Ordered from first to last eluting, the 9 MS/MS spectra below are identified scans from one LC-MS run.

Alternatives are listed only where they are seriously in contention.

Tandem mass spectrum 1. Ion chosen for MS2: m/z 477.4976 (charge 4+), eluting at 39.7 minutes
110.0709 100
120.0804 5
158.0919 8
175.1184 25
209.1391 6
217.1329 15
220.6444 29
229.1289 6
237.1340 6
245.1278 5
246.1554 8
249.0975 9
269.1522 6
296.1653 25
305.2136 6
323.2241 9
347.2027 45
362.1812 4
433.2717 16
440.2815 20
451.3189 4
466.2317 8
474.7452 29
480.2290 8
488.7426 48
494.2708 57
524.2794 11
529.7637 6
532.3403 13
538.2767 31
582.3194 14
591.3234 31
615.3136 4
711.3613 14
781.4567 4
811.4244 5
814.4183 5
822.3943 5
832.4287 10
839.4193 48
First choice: [+304.2071]-YNEQHVPGSPFTAR [99%]
Modified residues: a TMTpro tag on the N-terminus | Calculated monoisotopic mass: 1905.9658 Da | Precursor mass error: -2.4 ppm | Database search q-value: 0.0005 | Organism: Homo sapiens | Order not shown by the fragments: Y1-N2, P7-G8
Fragment ions:
175.1184: y1
246.1554: y2
347.2027: y3
494.2708: y4
591.3234: y5
296.1653: y5 2+
832.4287: y8
582.3194: b2
711.3613: b3
839.4193: b4
488.7426: b5 2+
538.2767: b6 2+
615.3136: b8 2+
158.0919: y1-NH3
229.1289: y2-NH3
814.4183: y8-H2O
822.3943: b4-NH3
480.2290: b5-NH3 2+
529.7637: b6-NH3 2+
440.2815: a1
811.4244: a4
209.1391: int HV-CO
217.1329: int PF-CO
237.1340: int HV
245.1278: int PF
110.0709: imm(H)
120.0804: imm(F)
305.2136: tag ion

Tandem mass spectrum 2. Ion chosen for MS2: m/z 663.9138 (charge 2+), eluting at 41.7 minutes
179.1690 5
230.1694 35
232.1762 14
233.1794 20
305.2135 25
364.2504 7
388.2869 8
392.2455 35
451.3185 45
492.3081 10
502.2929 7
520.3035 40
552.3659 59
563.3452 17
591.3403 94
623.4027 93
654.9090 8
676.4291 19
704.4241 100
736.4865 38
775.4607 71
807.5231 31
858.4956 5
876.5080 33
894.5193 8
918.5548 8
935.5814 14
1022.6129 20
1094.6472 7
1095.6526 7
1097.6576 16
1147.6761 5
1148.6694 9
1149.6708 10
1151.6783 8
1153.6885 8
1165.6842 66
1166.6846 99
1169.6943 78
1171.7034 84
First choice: [+304.2071]-SQAIATK[+304.2071] [99%]
Modified residues: a TMTpro tag on the N-terminus and a TMTpro tag on K7 | Calculated monoisotopic mass: 1325.8164 Da | Precursor mass error: -2.5 ppm | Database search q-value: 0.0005 | Organism: Homo sapiens | Order not shown by the fragments: none
Fragment ions:
451.3185: y1
552.3659: y2
623.4027: y3
736.4865: y4
807.5231: y5
935.5814: y6
392.2455: b1
520.3035: b2
591.3403: b3
704.4241: b4
775.4607: b5
876.5080: b6
918.5548: y6-NH3
502.2929: b2-H2O
858.4956: b6-H2O
364.2504: a1
492.3081: a2
563.3452: a3
676.4291: a4
654.9090: parent-H2O 2+
305.2135: tag ion

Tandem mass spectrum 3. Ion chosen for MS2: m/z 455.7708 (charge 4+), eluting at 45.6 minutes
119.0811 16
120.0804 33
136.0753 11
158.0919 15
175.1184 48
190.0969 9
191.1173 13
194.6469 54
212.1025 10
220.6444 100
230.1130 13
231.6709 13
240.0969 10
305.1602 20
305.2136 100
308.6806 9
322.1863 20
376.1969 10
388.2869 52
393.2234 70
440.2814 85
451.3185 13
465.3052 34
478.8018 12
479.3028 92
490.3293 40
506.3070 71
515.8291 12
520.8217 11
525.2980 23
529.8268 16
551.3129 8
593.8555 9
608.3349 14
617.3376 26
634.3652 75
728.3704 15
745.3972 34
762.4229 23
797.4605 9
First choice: [+304.2071]-K[+304.2071]GYTQQLAFR [99%]
Modified residues: a TMTpro tag on the N-terminus and a TMTpro tag on K1 | Calculated monoisotopic mass: 1819.0601 Da | Precursor mass error: -3.3 ppm | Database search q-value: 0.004 | Order not shown by the fragments: K1-Y3
Fragment ions:
175.1184: y1
322.1863: y2
393.2234: y3
506.3070: y4
634.3652: y5
762.4229: y6
479.3028: b3 2+
529.8268: b4 2+
593.8555: b5 2+
158.0919: y1-NH3
305.1602: y2-NH3
376.1969: y3-NH3
617.3376: y5-NH3
745.3972: y6-NH3
520.8217: b4-H2O 2+
212.1025: int TQ-H2O
230.1130: int TQ
120.0804: imm(F)
136.0753: imm(Y)
305.2136: tag ion

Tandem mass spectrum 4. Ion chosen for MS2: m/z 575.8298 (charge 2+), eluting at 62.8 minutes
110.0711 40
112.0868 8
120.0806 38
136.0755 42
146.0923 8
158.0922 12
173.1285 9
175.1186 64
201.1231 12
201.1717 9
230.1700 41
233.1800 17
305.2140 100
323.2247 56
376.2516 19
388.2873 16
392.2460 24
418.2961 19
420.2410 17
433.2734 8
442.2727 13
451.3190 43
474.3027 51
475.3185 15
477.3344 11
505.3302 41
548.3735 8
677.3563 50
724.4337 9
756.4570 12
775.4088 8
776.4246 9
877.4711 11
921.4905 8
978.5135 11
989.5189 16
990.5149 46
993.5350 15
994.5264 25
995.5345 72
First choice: [+304.2071]-AWDVTVR [95%]
Modified residues: a TMTpro tag on the N-terminus | Calculated monoisotopic mass: 1149.6467 Da | Precursor mass error: -1.4 ppm | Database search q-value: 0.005 | Organism: Homo sapiens | Order not shown by the fragments: W2-D3
Fragment ions:
175.1186: y1
474.3027: y4
775.4088: y6
376.2516: b1
677.3563: b3
776.4246: b4
877.4711: b5
158.0922: y1-NH3
112.0868: imm(R-NH3)
305.2140: tag ion

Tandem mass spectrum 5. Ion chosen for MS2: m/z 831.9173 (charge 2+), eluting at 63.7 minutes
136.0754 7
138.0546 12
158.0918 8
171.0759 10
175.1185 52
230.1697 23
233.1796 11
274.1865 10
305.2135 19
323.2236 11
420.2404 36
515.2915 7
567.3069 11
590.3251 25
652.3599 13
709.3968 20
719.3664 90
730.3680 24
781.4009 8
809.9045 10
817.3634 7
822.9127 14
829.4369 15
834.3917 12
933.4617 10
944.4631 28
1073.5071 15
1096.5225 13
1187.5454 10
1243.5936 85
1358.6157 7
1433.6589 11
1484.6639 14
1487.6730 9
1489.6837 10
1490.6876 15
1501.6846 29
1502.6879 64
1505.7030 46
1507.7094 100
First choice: [+304.2071]-DFYVDENTTVR [99%]
Modified residues: a TMTpro tag on the N-terminus | Calculated monoisotopic mass: 1661.8222 Da | Precursor mass error: -1.3 ppm | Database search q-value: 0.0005 | Organism: Homo sapiens | Order not shown by the fragments: none
Fragment ions:
175.1185: y1
274.1865: y2
590.3251: y5
719.3664: y6
834.3917: y7
933.4617: y8
1096.5225: y9
1243.5936: y10
420.2404: b1
567.3069: b2
730.3680: b3
829.4369: b4
944.4631: b5
1073.5071: b6
1187.5454: b7
158.0918: y1-NH3
817.3634: y7-NH3
822.9127: parent-H2O 2+
136.0754: imm(Y)
305.2135: tag ion

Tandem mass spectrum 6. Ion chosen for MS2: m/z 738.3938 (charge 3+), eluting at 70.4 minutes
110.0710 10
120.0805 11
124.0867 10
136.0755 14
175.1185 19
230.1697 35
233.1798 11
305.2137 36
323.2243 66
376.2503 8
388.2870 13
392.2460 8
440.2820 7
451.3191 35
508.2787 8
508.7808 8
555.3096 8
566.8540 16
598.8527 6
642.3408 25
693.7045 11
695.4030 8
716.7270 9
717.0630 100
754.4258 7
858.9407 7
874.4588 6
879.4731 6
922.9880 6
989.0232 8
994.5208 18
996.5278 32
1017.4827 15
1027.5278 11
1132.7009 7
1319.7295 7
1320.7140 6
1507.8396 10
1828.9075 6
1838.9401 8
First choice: [+304.2071]-SYSPYDM[+15.9949]LESIRK[+304.2071] [90%]
Modified residues: a TMTpro tag on the N-terminus, oxidation on M7 and a TMTpro tag on K13 | Calculated monoisotopic mass: 2212.1695 Da | Precursor mass error: -4.5 ppm | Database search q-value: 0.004 | Order not shown by the fragments: P4-D6, M7-R12
Fragment ions:
451.3191: y1
598.8527: y7 2+
392.2460: b1
555.3096: b2
642.3408: b3
1017.4827: b6
1132.7009: y7-CH4SO
566.8540: y7-CH4SO 2+
1507.8396: y10-CH4SO
717.0630: parent-CH4SO 3+
136.0755: imm(Y)
305.2137: tag ion

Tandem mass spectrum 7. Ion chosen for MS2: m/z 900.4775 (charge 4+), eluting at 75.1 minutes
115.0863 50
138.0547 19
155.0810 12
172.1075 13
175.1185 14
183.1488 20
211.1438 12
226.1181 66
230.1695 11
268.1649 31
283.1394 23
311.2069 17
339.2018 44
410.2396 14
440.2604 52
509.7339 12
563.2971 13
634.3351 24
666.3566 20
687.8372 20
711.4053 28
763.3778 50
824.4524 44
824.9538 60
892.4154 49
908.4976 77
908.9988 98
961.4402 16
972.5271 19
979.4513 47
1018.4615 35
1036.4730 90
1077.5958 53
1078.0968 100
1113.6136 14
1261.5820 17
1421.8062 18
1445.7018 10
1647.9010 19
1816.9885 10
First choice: [+304.2071]-EEAEESGPQLAPLGAPAPEPK[+304.2071]PEPEPPAR [99%]
Modified residues: a TMTpro tag on the N-terminus and a TMTpro tag on K21 | Calculated monoisotopic mass: 3597.8812 Da | Precursor mass error: -0.1 ppm | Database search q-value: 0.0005 | Organism: Homo sapiens | Order not shown by the fragments: E1-E2, P8-Q9, L10-A11, P12-L13, G14-A15, P16-A17, P18-E19, P20-E23, P24-E25, P27-A28
Fragment ions:
175.1185: y1
172.1075: y3 2+
440.2604: y4
666.3566: y6
1421.8062: y10
711.4053: y10 2+
1647.9010: y12
824.4524: y12 2+
908.4976: y14 2+
972.5271: y16 2+
1077.5958: y18 2+
563.2971: b2
634.3351: b3
763.3778: b4
892.4154: b5
979.4513: b6
1036.4730: b7
1261.5820: b9
1445.7018: b11
961.4402: b6-H2O
1018.4615: b7-H2O
155.0810: int GP
183.1488: int PL-CO
211.1438: int PL
226.1181: int PQ
268.1649: int PLG
283.1394: int GPQ
339.2018: int PQL
410.2396: int PQLA
824.9538: y12 2+ isotope
908.9988: y14 2+ isotope
1078.0968: y18 2+ isotope

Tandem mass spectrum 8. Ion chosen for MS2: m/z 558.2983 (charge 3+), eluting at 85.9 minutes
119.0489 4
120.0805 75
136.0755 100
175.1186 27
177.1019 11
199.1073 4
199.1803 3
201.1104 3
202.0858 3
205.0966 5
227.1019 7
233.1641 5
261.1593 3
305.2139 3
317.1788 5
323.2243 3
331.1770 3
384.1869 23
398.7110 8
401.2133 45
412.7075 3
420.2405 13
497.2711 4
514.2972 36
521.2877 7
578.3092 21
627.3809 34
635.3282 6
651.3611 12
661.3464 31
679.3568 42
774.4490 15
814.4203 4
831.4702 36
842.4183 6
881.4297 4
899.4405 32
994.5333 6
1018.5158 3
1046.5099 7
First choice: [+304.2071]-DTGTYGFLLPER [99%]
Modified residues: a TMTpro tag on the N-terminus | Calculated monoisotopic mass: 1671.8793 Da | Precursor mass error: -3.7 ppm | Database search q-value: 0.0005 | Organism: Homo sapiens | Order not shown by the fragments: P10-E11
Fragment ions:
175.1186: y1
401.2133: y3
201.1104: y3 2+
514.2972: y4
627.3809: y5
774.4490: y6
831.4702: y7
994.5333: y8
420.2405: b1
521.2877: b2
578.3092: b3
679.3568: b4
842.4183: b5
899.4405: b6
1046.5099: b7
384.1869: y3-NH3
497.2711: y4-NH3
661.3464: b4-H2O
881.4297: b6-H2O
651.3611: a4
814.4203: a5
1018.5158: a7
177.1019: int GF-CO
199.1073: int PE-CO
205.0966: int GF
227.1019: int PE
233.1641: int FL-CO
261.1593: int FL
120.0805: imm(F)
136.0755: imm(Y)
305.2139: tag ion

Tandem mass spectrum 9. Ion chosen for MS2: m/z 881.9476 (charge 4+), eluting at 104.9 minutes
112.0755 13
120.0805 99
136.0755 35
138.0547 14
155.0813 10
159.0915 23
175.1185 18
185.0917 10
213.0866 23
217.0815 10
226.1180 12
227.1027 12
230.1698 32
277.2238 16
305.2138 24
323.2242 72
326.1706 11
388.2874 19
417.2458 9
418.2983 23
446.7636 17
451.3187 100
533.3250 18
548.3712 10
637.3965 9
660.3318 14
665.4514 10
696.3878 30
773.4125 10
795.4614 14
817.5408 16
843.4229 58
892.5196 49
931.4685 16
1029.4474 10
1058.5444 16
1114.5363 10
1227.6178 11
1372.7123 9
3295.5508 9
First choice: [+304.2071]-EVYM[+15.9949]PSSIFQDDFVIPDISEPGTWK[+304.2071] [90%]
Modified residues: a TMTpro tag on the N-terminus, oxidation on M4 and a TMTpro tag on K25 | Calculated monoisotopic mass: 3523.7718 Da | Precursor mass error: -3.0 ppm | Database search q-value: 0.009 | Order not shown by the fragments: E1-V2, P5-S7, F9-E20, G22-T23
Fragment ions:
451.3187: y1
637.3965: y2
795.4614: y4
892.5196: y5
446.7636: y5 2+
533.3250: b2
696.3878: b3
843.4229: b4
1114.5363: b7
1227.6178: b8
155.0813: int PG
185.0917: int PS
213.0866: int PD
217.0815: int SE
227.1027: int EP
326.1706: int IPD
660.3318: int PSSIFQ
120.0805: imm(F)
136.0755: imm(Y)
159.0915: imm(W)
305.2138: tag ion

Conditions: The sample was obtained from Homo sapiens. Digestion: trypsin. Precursors were fragmented using HCD; instrument: Orbitrap Exploris 480.